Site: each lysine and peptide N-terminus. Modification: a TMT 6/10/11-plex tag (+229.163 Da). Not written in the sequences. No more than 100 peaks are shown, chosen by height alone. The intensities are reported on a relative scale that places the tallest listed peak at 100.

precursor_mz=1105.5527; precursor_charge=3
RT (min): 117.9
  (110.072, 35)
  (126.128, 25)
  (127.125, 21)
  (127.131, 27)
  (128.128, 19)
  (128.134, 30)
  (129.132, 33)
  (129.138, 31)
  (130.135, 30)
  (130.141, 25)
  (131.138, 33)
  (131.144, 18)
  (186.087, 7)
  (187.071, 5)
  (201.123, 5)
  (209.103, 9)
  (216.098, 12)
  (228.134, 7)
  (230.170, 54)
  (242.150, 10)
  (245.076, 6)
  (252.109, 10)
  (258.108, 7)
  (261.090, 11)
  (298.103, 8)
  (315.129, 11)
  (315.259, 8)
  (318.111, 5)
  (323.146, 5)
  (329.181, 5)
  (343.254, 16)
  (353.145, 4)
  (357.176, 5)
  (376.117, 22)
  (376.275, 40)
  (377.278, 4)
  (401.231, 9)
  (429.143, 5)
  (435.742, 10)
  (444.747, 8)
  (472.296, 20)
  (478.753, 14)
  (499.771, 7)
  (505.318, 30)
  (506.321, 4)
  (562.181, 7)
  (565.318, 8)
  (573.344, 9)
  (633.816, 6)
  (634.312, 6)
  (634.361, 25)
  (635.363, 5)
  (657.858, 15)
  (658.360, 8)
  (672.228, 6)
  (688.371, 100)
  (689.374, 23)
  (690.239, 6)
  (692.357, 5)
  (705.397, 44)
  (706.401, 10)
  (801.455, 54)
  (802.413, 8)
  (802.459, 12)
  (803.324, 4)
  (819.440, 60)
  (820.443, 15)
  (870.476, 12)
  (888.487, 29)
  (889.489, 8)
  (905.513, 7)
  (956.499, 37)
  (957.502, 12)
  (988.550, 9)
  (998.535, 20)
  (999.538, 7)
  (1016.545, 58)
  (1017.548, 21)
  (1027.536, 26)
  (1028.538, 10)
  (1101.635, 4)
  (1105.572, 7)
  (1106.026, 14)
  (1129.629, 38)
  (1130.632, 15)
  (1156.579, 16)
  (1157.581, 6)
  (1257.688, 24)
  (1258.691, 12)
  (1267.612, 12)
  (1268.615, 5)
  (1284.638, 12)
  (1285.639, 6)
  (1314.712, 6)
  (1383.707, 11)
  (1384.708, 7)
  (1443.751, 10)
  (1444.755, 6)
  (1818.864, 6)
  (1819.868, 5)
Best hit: LETDISQLQGEMEDIVQEAHNAEEK - near certain
Mass error: -0.8 ppm
Intensity explained: 92%
Protein: Myosin-1 (MYH1, Q8MJV0)
Position in protein: 1733-1757
Organism: Equus caballus
Precursor neutral mass: 3313.636 Da
Order not fixed by the main ion series: M12-D14
Ions assigned: 688.371 b4 | 819.440 y5 | 1016.545 b7 | 801.455 b5 | 230.170 tag ion | 705.397 y4 | 376.275 y1 | 1129.629 b8 | 956.499 y6 | 110.072 Imm-H | 131.138 reporter | 129.132 reporter | 129.138 reporter | 505.318 y2 | 128.134 reporter | 130.135 reporter | 888.487 b6 | 127.131 reporter | 1027.536 y7 | 634.361 y3 | 130.141 reporter | 126.128 reporter | 1257.688 b9 | 689.374 b4 iso1 | 376.117 internal MED | 1017.548 b7 iso1 | 127.125 reporter | 472.296 b2 | 998.535 b7-H2O | 128.128 reporter | 131.144 reporter | 1156.579 y8 | 343.254 b1 | 820.443 y5 iso1 | 1130.632 b8 iso1 | 478.753 y6++ | 957.502 y6 iso1 | 1284.638 y9 | 870.476 b6-H2O | 802.459 b5 iso1 | 1258.691 b9 iso1 | 216.098 internal SQ | 1267.612 y9-NH3 | 1383.707 y10 | 261.090 internal EM | 315.129 internal QGE | 242.150 internal QL | 252.109 internal HN | 706.401 y4 iso1 | 1443.751 b11 | 1028.538 y7 iso1 | 209.103 internal AH | 988.550 a7 | 573.344 b3 | 802.413 y5-NH3 | 889.489 b6 iso1 | 315.259 a1 | 999.538 b7-H2O iso1 | 186.087 internal QG | 228.134 internal VQ | 1384.708 y10 iso1 | 258.108 internal QE | 1818.864 b14 | 1157.581 y8 iso1 | 245.076 internal ED | 1444.755 b11 iso1 | 634.312 y9-NH3++ | 1314.712 b10 | 633.816 y9-H2O++ | 1285.639 y9 iso1 | 329.181 internal ISQ | 1819.868 b14 iso1 | 635.363 y3 iso1 | 323.146 internal AHN | 187.071 internal GE | 1268.615 y9-NH3 iso1 | 201.123 internal IS | 692.357 y10++ | 318.111 internal GEM | 357.176 internal VQE | 1101.635 a8 | 377.278 y1 iso1 | 506.321 y2 iso1

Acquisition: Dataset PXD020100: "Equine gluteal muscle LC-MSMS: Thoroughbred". The sample was taken from Equus caballus. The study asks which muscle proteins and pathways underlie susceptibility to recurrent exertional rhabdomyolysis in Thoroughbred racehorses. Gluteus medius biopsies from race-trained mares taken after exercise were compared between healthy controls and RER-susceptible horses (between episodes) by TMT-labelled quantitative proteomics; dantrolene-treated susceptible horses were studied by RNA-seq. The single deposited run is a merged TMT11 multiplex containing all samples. Sample details: strain: Thoroughbred; material: gluteus medius muscle; mixed groups: 5 RER-susceptible and 5 control horses in one TMT11 multiplex. Cleavage enzyme: trypsin. These spectra were measured on Q Exactive HF.